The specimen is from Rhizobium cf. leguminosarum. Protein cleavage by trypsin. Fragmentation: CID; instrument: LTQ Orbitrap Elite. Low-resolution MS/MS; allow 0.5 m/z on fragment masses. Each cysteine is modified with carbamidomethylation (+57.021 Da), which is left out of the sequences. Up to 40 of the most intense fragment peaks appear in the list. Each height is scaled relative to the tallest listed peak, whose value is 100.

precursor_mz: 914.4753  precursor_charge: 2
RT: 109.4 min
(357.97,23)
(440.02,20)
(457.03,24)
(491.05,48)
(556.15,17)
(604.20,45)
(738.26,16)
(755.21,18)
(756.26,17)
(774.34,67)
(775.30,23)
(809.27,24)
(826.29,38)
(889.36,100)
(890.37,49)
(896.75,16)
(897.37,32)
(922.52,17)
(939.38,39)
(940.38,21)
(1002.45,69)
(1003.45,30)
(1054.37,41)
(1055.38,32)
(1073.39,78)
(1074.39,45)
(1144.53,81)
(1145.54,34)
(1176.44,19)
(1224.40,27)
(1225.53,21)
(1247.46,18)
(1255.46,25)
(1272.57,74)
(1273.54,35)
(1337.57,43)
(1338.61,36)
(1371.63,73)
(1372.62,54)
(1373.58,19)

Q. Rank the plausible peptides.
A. DGNAVVQAAIDGLIDQTK (99%)

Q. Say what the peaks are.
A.
y4 491.05
y5 +I 604.20
y7 +GL 774.34
y8 +D 889.36
y9 +I 1002.45
y10 +A 1073.39
y11 +A 1144.53
y12 +Q 1272.57
y13 +V 1371.63
b4 357.97
b5 +V 457.03
b6 +V 556.15
b8 +QA 755.21
b9 +A 826.29
b10 +I 939.38
b11 +D 1054.37
b13 +GL 1224.40
b14 +I 1337.57
y12-NH3 1255.46
b5-NH3 440.02
b8-NH3 738.26
b9-NH3 809.27
y7 M+1 775.30
y8 M+1 890.37
b10 M+1 940.38
y9 M+1 1003.45
b11 M+1 1055.38
y10 M+1 1074.39
y11 M+1 1145.54
b13 M+1 1225.53
y12 M+1 1273.54
b14 M+1 1338.61
y13 M+1 1372.62